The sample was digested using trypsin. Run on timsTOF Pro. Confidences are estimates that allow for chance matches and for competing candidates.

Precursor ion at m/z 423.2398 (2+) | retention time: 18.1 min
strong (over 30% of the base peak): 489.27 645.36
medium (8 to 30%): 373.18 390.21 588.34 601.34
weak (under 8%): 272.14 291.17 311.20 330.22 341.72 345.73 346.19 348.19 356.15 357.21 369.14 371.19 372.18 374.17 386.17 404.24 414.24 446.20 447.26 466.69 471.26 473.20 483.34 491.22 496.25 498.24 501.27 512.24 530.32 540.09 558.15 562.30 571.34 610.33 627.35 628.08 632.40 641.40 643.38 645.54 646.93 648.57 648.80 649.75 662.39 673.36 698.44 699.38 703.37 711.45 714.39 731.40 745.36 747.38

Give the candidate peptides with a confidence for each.
1. ISGVGERK (98%)

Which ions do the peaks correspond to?
489.27	y4
588.34	y5
645.36	y6
357.21	b4
414.24	b5
699.38	b7
627.35	y6-H2O
714.39	y7-H2O

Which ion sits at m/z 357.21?
Peak at m/z 357.21, assigned b4: the first 4 residues (ISGV), charge 1+.